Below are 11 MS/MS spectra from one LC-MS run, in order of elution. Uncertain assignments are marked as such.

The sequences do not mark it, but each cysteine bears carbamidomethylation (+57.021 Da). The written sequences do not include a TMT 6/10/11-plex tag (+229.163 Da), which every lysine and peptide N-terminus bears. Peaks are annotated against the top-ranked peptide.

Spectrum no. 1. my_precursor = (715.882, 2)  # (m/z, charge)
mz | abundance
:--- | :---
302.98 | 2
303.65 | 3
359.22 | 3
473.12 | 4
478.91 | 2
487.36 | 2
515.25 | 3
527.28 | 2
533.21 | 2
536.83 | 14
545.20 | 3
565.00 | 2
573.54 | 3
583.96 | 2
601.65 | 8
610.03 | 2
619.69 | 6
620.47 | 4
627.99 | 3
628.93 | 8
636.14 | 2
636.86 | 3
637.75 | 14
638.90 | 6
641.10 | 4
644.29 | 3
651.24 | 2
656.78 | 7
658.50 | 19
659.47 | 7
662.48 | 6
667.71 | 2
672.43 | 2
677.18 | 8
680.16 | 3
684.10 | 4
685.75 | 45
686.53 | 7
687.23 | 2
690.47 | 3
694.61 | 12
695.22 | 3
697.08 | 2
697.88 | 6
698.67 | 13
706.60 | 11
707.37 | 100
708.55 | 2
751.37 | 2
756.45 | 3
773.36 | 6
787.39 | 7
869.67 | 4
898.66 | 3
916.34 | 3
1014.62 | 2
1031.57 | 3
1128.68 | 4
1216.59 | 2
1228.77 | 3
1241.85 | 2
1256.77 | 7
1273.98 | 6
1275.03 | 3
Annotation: 545.20 y4 | 658.50 y5 +I | 787.39 y6 +E | 536.83 y8(2+) +RE | 359.22 b1 +E | 515.25 b2 +R | 644.29 b3 +E | 773.36 b4 +E | 1014.62 b6 +IQ | 1128.68 b7 +N | 1256.77 b8 +Q | 756.45 b4-NH3 | 487.36 a2 | 707.37 precursor-H2O(2+) | 659.47 y5+i
Candidate: EREEIQNQR
Posterior probability: 0.99
Elemental formula: C55[13C]4H100N19[15N]O21; Theoretical neutral mass: 1429.7476 Da; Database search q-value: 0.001; Species: Paratrimastix pyriformis

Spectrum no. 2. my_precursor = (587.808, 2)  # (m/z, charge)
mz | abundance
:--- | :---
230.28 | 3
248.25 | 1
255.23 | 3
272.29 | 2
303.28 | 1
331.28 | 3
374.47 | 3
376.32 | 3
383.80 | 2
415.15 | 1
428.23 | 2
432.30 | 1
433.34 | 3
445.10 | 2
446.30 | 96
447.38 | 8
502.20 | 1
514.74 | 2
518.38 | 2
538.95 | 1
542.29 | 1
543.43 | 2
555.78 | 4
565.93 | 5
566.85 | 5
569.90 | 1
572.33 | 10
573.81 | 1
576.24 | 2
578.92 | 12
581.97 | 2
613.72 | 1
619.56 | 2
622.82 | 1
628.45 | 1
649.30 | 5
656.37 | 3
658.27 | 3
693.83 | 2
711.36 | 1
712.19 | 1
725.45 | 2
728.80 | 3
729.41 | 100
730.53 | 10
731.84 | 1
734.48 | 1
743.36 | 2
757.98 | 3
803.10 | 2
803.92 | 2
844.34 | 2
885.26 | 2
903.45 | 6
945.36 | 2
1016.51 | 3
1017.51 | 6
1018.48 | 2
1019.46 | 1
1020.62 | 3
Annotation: 729.41 y6 | 844.34 y7 +D | 331.28 b1 +T | 446.30 b2 +D | 656.37 b4 +PL | 743.36 b5 +S | 903.45 b6 +C | 255.23 y2-NH3 | 578.92 precursor-H2O(2+) | 447.38 b2+i | 730.53 y6+i
Candidate: TDPLSCPR
Posterior probability: 0.99
Elemental formula: C46[13C]4H84N13[15N]O16S; Theoretical neutral mass: 1173.6015 Da; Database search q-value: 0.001; Species: Paratrimastix pyriformis

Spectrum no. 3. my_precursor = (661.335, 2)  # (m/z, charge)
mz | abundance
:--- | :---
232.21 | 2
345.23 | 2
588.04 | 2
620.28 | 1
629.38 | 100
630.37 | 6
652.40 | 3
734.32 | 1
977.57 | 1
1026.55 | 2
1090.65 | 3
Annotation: 232.21 y2 +GR | 345.23 b1 +D | 734.32 b4 +M[Oxidation]LE | 1090.65 b7 +QVE | 652.40 precursor-H2O(2+)
Candidate: DM[Oxidation]LEQVEGR
Posterior probability: 0.90
Elemental formula: C51[13C]4H93N14[15N]O20S; Theoretical neutral mass: 1320.6547 Da; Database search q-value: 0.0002; Species: Paratrimastix pyriformis

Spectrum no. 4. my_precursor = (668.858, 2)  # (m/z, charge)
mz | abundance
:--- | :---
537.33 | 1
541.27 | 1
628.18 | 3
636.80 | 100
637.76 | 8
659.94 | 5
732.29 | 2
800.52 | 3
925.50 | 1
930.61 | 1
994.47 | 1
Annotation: 800.52 b5 | 659.94 precursor-H2O(2+)
Candidate: INTIESAGM[Oxidation]R
Posterior probability: 0.60

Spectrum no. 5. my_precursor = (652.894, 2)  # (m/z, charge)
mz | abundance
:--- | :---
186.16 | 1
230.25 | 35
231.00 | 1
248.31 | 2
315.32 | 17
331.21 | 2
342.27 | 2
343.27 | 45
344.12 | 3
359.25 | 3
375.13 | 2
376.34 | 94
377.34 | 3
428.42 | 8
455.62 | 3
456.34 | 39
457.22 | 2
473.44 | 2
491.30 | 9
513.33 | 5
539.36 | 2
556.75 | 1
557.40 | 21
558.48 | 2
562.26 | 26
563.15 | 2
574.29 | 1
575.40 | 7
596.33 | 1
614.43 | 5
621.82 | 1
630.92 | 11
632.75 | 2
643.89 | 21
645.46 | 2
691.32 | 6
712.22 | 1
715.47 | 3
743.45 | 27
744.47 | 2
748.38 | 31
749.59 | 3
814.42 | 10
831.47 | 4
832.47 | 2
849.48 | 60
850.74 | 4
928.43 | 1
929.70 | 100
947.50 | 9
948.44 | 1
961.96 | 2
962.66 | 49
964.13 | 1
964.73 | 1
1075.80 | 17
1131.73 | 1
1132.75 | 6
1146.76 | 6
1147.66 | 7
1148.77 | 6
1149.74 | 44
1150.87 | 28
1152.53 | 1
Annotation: 376.34 y1 +K | 491.30 y2 +D | 562.26 y3 +A | 691.32 y4 +E | 748.38 y5 +G | 849.48 y6 +T | 962.66 y7 +I | 343.27 b1 +L | 456.34 b2 +I | 557.40 b3 +T | 614.43 b4 +G | 743.45 b5 +E | 814.42 b6 +A | 929.70 b7 +D | 359.25 y1-NH3 | 831.47 y6-H2O | 315.32 a1 | 428.42 a2 | 715.47 a5 | 643.89 precursor-H2O(2+) | 377.34 y1+i | 457.22 b2+i | 558.48 b3+i | 563.15 y3+i | 744.47 b5+i
Candidate: LITGEADK
Posterior probability: 0.99
Elemental formula: C52[13C]8H103N11[15N]2O18; Theoretical neutral mass: 1303.7753 Da; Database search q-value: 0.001; Species: Paratrimastix pyriformis

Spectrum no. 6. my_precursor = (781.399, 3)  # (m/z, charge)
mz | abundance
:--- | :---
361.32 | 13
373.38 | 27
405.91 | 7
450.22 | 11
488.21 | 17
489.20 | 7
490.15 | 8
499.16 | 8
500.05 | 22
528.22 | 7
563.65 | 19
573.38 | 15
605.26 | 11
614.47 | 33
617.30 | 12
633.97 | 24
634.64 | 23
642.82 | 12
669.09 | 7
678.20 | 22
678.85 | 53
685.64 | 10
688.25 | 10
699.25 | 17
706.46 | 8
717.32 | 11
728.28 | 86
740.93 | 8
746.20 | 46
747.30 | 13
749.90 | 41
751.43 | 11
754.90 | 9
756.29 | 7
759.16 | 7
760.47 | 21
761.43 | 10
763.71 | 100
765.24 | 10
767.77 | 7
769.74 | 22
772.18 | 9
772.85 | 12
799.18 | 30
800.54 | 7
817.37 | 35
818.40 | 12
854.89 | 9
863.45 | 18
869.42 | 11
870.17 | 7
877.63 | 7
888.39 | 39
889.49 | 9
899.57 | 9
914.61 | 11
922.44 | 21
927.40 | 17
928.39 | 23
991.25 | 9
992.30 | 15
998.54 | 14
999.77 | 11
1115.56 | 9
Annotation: 488.21 y4 | 617.30 y5 +E | 746.20 y6 +E | 817.37 y7 +A | 888.39 y8 +A | 1115.56 y11 +GAV | 573.38 b5 | 899.57 b9 | 998.54 b10 +V | 614.47 b13(2+) +GAT | 642.82 b14(2+) +G | 678.85 b15(2+) +A | 763.71 b17(2+) +VA | 799.18 b18(2+) +A | 863.45 b19(2+) +E | 633.97 b14-H2O(2+) | 728.28 b16(2+) or y6-H2O | 489.20 y4+i | 747.30 y6+i | 818.40 y7+i | 889.49 y8+i
Candidate: GSAGAPSAAVGATGAVAAEEDPTR
Posterior probability: 0.90
Elemental formula: C94[13C]4H161N28[15N]O37; Theoretical neutral mass: 2341.1713 Da; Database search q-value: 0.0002; Species: Paratrimastix pyriformis

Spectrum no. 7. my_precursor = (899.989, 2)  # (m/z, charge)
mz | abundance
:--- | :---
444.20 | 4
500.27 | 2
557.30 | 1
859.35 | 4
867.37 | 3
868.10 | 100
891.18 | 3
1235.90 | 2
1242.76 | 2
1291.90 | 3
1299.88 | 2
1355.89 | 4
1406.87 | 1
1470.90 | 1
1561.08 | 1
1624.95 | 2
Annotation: 444.20 y4 | 557.30 y5 +L | 1299.88 y12 | 1470.90 y14 +GN | 500.27 b3 +VGN | 1242.76 b10 | 1355.89 b11 +L | 1624.95 b14 +PGD | 891.18 precursor-H2O(2+)
Candidate: VGNPM[Oxidation]TGQVILPGDR
Posterior probability: 0.90
Elemental formula: C74[13C]4H132N21[15N]O24S; Theoretical neutral mass: 1797.9610 Da; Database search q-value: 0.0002; Species: Paratrimastix pyriformis

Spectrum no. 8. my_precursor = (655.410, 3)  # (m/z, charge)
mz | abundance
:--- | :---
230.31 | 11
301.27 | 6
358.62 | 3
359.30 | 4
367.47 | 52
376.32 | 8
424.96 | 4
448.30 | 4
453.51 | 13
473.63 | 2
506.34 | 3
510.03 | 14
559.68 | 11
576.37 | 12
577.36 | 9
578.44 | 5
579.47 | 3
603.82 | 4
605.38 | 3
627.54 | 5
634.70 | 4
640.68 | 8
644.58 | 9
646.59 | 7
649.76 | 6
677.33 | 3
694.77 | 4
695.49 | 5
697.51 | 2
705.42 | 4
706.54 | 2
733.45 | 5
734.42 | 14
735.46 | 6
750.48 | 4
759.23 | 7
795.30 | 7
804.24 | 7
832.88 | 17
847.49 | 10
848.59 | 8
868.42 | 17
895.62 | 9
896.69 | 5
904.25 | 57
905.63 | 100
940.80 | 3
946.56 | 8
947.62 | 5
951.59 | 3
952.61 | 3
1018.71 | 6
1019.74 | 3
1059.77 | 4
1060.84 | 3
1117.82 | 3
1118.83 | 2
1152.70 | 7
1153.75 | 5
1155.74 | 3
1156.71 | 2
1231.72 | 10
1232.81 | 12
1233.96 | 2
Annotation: 376.32 y1 +K | 367.47 y2(2+) +K | 848.59 y3 +D | 905.63 y4 +G | 453.51 y4(2+) | 1018.71 y5 +I | 510.03 y5(2+) | 1117.82 y6 +V | 559.68 y6(2+) | 644.58 y8(2+) +GI | 759.23 y10(2+) +QT | 832.88 y11(2+) +F | 301.27 b1 +A | 448.30 b2 +F | 576.37 b3 +Q | 677.33 b4 +T | 734.42 b5 +G | 847.49 b6 +I | 946.56 b7 +V | 1059.77 b8 +I | 1231.72 b10 +GD | 359.30 y1-NH3 | 735.46 b5+i | 947.62 b7+i | 1019.74 y5+i | 1118.83 y6+i
Candidate: AFQTGIVIGDKK
Posterior probability: 0.99
Elemental formula: C82[13C]12H157N18[15N]3O23; Theoretical neutral mass: 1963.2075 Da; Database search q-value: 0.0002; Species: Paratrimastix pyriformis

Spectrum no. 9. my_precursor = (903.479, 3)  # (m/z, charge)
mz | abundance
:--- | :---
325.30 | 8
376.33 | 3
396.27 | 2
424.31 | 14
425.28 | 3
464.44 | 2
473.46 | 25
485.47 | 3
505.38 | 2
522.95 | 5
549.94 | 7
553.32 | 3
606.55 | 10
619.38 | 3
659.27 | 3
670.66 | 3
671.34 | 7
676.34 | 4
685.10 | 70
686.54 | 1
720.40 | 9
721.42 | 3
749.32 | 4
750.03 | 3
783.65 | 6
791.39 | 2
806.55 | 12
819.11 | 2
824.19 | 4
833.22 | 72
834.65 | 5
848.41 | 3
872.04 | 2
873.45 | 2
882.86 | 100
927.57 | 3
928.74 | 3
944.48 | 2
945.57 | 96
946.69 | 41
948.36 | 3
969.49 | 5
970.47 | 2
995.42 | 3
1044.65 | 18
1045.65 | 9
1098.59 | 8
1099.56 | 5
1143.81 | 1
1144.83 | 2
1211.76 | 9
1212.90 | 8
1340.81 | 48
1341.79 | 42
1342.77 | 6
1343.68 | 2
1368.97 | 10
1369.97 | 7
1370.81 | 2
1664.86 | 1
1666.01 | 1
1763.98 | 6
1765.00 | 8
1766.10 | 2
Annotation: 376.33 y1 +K | 505.38 y2 +E | 619.38 y3 +N | 720.40 y4 +T | 396.27 y5(2+) +A | 848.41 y6 +G | 945.57 y7 +P | 473.46 y7(2+) | 1044.65 y8 +V | 522.95 y8(2+) | 1143.81 y9 +V | 1368.97 y11 +PQ | 685.10 y11(2+) | 659.27 b5 | 806.55 b6 +F | 969.49 b7 +Y | 1098.59 b8 +E | 1211.76 b9 +I | 606.55 b9(2+) | 1340.81 b10 +E | 783.65 b12(2+) +PQ | 1664.86 b13 +V | 833.22 b13(2+) | 1763.98 b14 +V | 882.86 b14(2+) | 995.42 b17(2+) +PGA | 927.57 y7-H2O | 824.19 b13-H2O(2+) | 873.45 b14-H2O(2+) | 721.42 y4+i | 946.69 y7+i | 970.47 b7+i | 1099.56 b8+i | 1212.90 b9+i | 1341.79 b10+i | 1369.97 y11+i | 1666.01 b13+i | 1765.00 b14+i
Candidate: AASEAFYEIEPQVVPGATNEK
Posterior probability: 0.99
Elemental formula: C116[13C]8H192N26[15N]2O39; Theoretical neutral mass: 2707.4111 Da; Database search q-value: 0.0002

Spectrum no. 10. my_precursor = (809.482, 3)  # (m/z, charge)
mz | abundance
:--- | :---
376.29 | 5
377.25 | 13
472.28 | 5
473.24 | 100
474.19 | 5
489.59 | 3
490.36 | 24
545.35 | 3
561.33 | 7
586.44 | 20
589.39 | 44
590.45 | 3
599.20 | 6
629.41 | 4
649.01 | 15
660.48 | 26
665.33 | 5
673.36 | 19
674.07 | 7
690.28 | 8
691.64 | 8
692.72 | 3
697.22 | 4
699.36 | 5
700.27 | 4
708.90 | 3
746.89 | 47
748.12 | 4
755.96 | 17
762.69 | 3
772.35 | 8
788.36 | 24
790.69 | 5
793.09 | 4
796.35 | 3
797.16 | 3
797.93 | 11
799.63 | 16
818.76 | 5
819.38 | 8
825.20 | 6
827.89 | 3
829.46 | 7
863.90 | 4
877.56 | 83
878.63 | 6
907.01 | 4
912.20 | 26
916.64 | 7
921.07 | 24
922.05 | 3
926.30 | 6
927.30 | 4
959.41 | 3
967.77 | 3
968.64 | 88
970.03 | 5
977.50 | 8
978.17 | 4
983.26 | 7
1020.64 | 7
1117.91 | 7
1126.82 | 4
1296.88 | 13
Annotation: 376.29 y1 +K | 473.24 y2 +P | 586.44 y3 +L | 673.36 y4 +S | 772.35 y5 +V | 829.46 y6 +G | 916.64 y7 +S | 1296.88 b10 | 649.01 b10(2+) | 699.36 b11(2+) +T | 755.96 b12(2+) +I | 799.63 b13(2+) +S | 877.56 b15(2+) +GV | 921.07 b16(2+) +S | 977.50 b17(2+) +L | 746.89 b12-H2O(2+) | 912.20 b16-H2O(2+) | 968.64 b17-H2O(2+) | 819.38 b14-H2O(2+) or b14-NH3(2+) | 474.19 y2+i
Candidate: QLLLDEGQAVTISGVSLPK
Posterior probability: 0.99
Elemental formula: C103[13C]8H190N24[15N]2O33; Theoretical neutral mass: 2425.4198 Da; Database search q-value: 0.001; Species: Paratrimastix pyriformis

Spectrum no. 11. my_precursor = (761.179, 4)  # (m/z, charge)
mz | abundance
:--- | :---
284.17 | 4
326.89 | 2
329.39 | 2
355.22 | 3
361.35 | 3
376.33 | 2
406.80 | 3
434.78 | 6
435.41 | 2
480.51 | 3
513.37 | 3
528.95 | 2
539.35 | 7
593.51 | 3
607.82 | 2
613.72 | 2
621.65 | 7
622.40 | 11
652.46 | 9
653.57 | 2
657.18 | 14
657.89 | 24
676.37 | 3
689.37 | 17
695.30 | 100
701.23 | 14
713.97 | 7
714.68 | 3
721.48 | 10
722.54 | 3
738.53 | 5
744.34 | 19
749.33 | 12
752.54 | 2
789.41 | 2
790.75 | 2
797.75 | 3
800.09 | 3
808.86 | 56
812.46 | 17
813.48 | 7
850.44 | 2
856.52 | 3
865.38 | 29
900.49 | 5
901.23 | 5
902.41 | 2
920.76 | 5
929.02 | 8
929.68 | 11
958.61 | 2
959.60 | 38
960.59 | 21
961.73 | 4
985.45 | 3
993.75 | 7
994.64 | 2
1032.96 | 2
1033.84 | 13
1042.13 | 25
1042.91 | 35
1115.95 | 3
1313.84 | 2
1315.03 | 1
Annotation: 376.33 y1 +K | 513.37 y2 +H | 676.37 y3 +Y | 789.41 y4 +L | 701.23 y10(2+) | 808.86 y12(2+) +TN | 865.38 y13(2+) +L | 900.49 y14(2+) +A | 929.02 y15(2+) +G | 993.75 y16(2+) +E | 1042.13 y17(2+) +P | 695.30 y17(3+) | 744.34 y18(3+) +F | 329.39 b1 +V | 539.35 b3 +PI | 652.46 b4 +L | 812.46 b5 +C | 959.60 b6 +F | 1313.84 b10 | 713.97 b11(2+) +L | 689.37 y17-H2O(3+) or y17-NH3(3+) | 749.33 y11-H2O(2+) or y11-NH3(2+) | 653.57 b4+i | 813.48 b5+i | 960.59 b6+i | 1315.03 b10+i
Candidate: VPILCFPEGALTNGEQALLLYHK
Posterior probability: 0.99
Elemental formula: C135[13C]8H227N31[15N]2O37S; Theoretical neutral mass: 3040.6825 Da; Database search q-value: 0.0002; Species: Paratrimastix pyriformis

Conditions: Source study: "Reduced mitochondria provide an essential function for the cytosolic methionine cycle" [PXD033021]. The analysed material came from Paratrimastix pyriformis. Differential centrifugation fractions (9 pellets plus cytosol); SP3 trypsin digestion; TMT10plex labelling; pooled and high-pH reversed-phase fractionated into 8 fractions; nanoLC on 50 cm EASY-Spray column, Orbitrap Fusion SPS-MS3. The sample: material: cells; tmt channels: differential centrifugation subcellular fractions (LOPIT). Protease for the digest: trypsin. Instrument: Orbitrap Fusion (fragmentation by CID). Fragment masses are of low resolution, good to about 0.5 m/z.